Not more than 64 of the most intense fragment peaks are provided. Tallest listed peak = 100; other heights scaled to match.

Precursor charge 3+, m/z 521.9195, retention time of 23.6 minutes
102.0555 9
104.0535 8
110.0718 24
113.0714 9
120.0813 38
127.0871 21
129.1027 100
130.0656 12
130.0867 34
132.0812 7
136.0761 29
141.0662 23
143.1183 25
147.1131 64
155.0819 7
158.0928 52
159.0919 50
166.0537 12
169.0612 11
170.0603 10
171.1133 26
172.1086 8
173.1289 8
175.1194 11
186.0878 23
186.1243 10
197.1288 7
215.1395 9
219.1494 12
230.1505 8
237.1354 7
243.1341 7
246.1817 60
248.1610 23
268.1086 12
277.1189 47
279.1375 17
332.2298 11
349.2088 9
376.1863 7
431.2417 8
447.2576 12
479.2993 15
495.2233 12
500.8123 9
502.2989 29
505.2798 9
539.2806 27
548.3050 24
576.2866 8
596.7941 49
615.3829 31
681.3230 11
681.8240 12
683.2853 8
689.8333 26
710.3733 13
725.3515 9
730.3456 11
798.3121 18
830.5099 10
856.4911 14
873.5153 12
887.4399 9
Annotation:
147.1131,y1 +K
248.1610,y2 +T
349.2088,y3 +T
431.2417,y8 2+
539.2806,y10 2+ +SE
596.7941,y11 2+ +D
689.8333,y12 2+ +W
725.3515,y13 2+ +A
186.0878,b2 +NA
129.1027,y1-H2O
130.0867,y1-NH3
230.1505,y2-H2O
681.3230,y12-NH3 2+
169.0612,b2-NH3
158.0928,a2
102.0555,immonium E
159.0919,immonium W
681.8240,y12-NH3 2+ M+1
Putative peptide: NAWDSEGRGEITTK
Confidence: confident
Next best: nothing close
Calculated monoisotopic mass: 1562.7325 Da
Precursor mass error: +2.7 ppm
Matched intensity: 42%
Bonds covered: 8 of 13
Measured neutral mass: 1562.737 Da
Specificity: one end was not made by the enzyme
Order taken from the database: S5-E6, G7-I11

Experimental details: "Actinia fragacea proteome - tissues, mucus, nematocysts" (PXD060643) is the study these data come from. Material from Actinia fragacea was analysed. Recorded for this sample: extract: SDT buffer protein extract, trypsin digest. Protease used: trypsin. Fragmentation by HCD; spectra measured on Q Exactive HF.